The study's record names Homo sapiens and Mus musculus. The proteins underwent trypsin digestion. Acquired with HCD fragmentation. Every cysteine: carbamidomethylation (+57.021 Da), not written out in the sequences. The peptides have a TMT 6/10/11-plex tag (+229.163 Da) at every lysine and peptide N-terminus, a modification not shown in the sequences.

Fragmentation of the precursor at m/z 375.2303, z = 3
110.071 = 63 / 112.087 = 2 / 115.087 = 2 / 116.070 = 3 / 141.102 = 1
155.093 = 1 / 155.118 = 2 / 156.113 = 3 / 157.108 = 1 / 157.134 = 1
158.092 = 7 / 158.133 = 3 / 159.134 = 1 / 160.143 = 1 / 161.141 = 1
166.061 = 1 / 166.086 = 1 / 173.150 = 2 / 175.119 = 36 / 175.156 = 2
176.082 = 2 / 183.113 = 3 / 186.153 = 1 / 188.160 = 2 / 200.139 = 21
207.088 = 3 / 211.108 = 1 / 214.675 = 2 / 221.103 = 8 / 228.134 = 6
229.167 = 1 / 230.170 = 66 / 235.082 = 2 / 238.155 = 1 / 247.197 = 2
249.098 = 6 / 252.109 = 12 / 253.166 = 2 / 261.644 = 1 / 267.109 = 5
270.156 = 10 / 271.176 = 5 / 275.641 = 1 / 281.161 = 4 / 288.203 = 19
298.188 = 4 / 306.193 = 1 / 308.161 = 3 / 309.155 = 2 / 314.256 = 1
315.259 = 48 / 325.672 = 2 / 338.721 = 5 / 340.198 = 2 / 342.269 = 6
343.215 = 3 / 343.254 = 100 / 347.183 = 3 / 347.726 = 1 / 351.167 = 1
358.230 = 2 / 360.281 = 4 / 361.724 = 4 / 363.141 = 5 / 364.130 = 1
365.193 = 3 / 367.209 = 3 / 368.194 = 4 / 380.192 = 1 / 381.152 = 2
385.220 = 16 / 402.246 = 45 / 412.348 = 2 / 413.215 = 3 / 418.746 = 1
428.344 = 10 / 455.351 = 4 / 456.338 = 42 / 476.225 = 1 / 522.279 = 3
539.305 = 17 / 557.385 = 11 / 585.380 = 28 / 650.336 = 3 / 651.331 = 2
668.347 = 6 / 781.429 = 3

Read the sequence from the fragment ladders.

With m/z 375.2303 and charge 3+, the precursor has a neutral mass of 1122.669 Da.

Start at 19.018 (water plus a proton) and follow the y series from the C-terminus:
y1 175.119: +156.101 = R
y2 288.203: +113.084 = L/I
y3 402.246: +114.043 = N
y4 539.305: +137.059 = H
y5 668.347: +129.042 = E
y6 781.429: +113.082 = L/I
Going from the last y ion to the whole peptide (MH+): 342.25 = L/I with the terminal +229.16

The b series is read from the N-terminus and starts from a proton (1.007):
b1 343.254: +342.247 = L/I with the terminal +229.16
b2 456.338: +113.084 = L/I
b3 585.380: +129.042 = E

The match is IIEHNIR (calculated mass 1122.671 Da). Telling L from I takes more than these masses.

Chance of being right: 99%
Annotated peaks: 343.254 is b1 | 230.170 is tag ion | 110.071 is H immonium | 315.259 is a1 | 402.246 is y3 | 456.338 is b2 | 175.119 is y1 | 585.380 is b3 | 200.139 is internal-NI-CO | 288.203 is y2 | 539.305 is y4 | 385.220 is y3-NH3 | 252.109 is internal-HN | 557.385 is a3 | 270.156 is y4^2 | 428.344 is a2 | 158.092 is y1-NH3 | 249.098 is internal-EH-H2O | 228.134 is internal-NI | 668.347 is y5 | 271.176 is y2-NH3 | 267.109 is internal-EH | 363.141 is internal-EHN-H2O | 361.724 is b4^2 | 522.279 is y4-NH3 | 650.336 is y5-H2O | 781.429 is y6 | 365.193 is internal-HNI | 381.152 is internal-EHN | 112.087 is R-NH3 immonium | 325.672 is y5-H2O^2 | 418.746 is b5^2 | 261.644 is y4-NH3^2 | 380.192 is internal-IEH | 157.108 is y1-H2O